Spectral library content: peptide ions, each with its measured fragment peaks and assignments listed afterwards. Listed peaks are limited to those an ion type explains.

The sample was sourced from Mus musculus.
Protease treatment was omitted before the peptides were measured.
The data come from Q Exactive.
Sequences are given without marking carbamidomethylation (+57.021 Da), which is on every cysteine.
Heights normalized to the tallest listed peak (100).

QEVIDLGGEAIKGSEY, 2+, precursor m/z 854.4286
101.070	32	a1
102.055	26	immonium E
136.075	78	immonium Y
182.081	25	y1
240.097	28	b2-H2O
258.108	88	b2
293.112	36	y2-H2O
328.186	34	internal VID
339.166	36	b3-H2O
340.148	35	b3-NH3
357.176	92	b3
453.235	26	b4-NH3
567.277	30	b5-H2O
568.260	44	b5-NH3
583.269	100	y5
585.288	24	b5
696.359	23	y6
767.392	24	y7
994.476	28	b10-H2O
1010.474	80	y10
1123.557	59	y11
1238.593	79	y12
1351.672	52	y13
Chance of being right: 99%

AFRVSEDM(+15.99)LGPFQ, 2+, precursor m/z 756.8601
101.070	25	immonium Q
102.055	25	immonium E
120.081	100	immonium F
130.050	26	y1-NH3
147.076	46	y1
294.144	17	y2
391.198	35	y3
448.219	37	y4
805.380	33	b7
952.423	26	b8
1001.508	14	b9-CH4SO
1037.503	17	a9
1058.526	32	b10-CH4SO
1065.498	42	b9
1122.525	90	b10
1219.588	12	b11
1366.631	16	b12
Chance of being right: 98%